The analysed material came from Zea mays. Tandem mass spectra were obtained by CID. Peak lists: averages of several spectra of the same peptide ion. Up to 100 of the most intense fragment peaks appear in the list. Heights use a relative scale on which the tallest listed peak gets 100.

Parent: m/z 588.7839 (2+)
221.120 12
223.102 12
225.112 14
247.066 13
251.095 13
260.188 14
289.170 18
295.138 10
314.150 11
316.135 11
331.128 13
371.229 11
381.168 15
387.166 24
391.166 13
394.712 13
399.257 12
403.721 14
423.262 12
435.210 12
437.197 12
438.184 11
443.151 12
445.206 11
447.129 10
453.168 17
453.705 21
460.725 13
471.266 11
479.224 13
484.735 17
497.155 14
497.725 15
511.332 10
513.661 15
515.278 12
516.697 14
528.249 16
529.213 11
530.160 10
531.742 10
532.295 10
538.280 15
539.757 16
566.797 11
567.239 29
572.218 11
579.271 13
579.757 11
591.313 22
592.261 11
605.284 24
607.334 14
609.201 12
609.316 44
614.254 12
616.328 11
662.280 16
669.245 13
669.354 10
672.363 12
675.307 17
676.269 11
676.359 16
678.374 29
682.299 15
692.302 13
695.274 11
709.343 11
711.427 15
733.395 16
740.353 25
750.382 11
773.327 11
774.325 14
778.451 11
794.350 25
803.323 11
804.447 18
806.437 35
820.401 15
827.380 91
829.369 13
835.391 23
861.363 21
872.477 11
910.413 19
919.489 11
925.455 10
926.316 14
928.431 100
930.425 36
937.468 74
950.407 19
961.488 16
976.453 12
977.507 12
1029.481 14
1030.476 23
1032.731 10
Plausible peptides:
  FTTSMAN(+0.98)YIK	almost certain
Mods: deamidation on N7 | Bonds covered: 7 of 9 | Source protein: Uroporphyrinogen decarboxylase, chloroplastic (LES22, O81220) | Residues: 231-240 | Order not shown by the fragments: N7-Y8, I9-K10
Interpreted peaks:
y2+: 260.19
y4+: 538.28
y5+: 609.32
y6+: 740.35
y7+: 827.38
y8+: 928.43
y9+: 1029.48
b4+: 437.20
y8-H2O+: 910.41
internal TSMA: 391.17